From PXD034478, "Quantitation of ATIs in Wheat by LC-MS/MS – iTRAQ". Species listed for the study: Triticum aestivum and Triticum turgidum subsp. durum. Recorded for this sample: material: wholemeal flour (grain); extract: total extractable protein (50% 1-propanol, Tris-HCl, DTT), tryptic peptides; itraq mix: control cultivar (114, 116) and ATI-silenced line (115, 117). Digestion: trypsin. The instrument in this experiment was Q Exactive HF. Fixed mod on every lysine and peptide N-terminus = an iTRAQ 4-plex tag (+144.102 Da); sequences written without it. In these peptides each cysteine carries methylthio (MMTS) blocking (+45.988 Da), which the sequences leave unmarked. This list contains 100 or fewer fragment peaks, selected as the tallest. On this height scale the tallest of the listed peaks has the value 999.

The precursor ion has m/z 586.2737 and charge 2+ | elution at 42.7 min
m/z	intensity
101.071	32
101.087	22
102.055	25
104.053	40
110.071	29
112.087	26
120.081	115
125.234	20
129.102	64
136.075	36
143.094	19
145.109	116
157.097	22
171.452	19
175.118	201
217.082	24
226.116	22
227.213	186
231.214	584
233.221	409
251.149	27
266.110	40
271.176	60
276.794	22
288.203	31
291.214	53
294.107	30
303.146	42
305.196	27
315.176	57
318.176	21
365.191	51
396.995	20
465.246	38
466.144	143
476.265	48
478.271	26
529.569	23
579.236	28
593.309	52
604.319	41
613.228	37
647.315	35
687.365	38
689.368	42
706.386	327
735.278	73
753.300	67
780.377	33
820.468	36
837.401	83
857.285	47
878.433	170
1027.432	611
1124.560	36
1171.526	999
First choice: CGDLSSMLR (confidence 0.99)
Modified residues: only the fixed ones | Theoretical neutral mass: 1170.5317 Da | Precursor mass error: +1.0 ppm | Backbone bonds with an ion: 6 of 8 | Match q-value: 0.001
Fragment assignments: 706.386 is y(6), 175.118 is y(1), 878.433 is y(8), 145.109 is cleaved tag, 735.278 is b(6)-H2O, 753.300 is b(6), 271.176 is y(2)-NH3, 593.309 is y(5), 689.368 is y(6)-NH3, 266.110 is a(1), 104.053 is imm. M, 288.203 is y(2), 294.107 is b(1), 579.236 is b(4), 112.087 is imm. R-NH3